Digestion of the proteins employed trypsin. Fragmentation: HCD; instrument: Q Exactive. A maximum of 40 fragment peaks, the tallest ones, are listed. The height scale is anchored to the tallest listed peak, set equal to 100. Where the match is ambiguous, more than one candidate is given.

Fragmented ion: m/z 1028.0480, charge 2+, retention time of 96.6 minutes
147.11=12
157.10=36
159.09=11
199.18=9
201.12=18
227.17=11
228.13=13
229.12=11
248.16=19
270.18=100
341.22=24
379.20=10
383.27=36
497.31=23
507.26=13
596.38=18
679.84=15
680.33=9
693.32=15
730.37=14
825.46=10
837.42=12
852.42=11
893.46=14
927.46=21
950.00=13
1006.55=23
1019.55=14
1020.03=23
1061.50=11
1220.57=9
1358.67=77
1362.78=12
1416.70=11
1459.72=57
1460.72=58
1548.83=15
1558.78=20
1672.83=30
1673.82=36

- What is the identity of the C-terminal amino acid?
  Lysine, i.e. K.

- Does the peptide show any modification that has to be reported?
  Yes, the peptide is modified: carbamylation on the N-terminus.

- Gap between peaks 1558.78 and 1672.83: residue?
  Gap: 114.05 | Match: asparagine (N) | Residue mass: 114.04

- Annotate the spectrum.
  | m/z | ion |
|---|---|
| 147.11 | y1 +K |
| 248.16 | y2 +T |
| 379.20 | y3 +M |
| 507.26 | y4 +Q |
| 693.32 | y6 +AD |
| 1061.50 | y9 +RPD |
| 1358.67 | y12 +PTV |
| 679.84 | y12^2+ |
| 1459.72 | y13 +T |
| 730.37 | y13^2+ |
| 1558.78 | y14 +V |
| 1672.83 | y15 +N |
| 893.46 | y16^2+ +L |
| 950.00 | y17^2+ +L |
| 157.10 | b1 +[+43.0058]-L |
| 270.18 | b2 +L |
| 383.27 | b3 +L |
| 497.31 | b4 +N |
| 596.38 | b5 +V |
| 1362.78 | b12 |
| 1548.83 | b14 +AD |
| 1019.55 | prec-NH3^2+ |
| 199.18 | internal LL-CO |
| 201.12 | internal VT |
| 227.17 | internal LL |
| 228.13 | internal LN |
| 341.22 | internal LLN |
| 1460.72 | y13 13C |
| 1673.82 | y15 13C |

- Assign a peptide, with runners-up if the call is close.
  [+43.0058]-LLLNVTPTVRPDADQMTK
Probability correct: 0.90

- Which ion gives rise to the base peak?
  The ion b2 gives the peak at m/z 270.18; it corresponds to the first 2 residues (LL), charge 1+.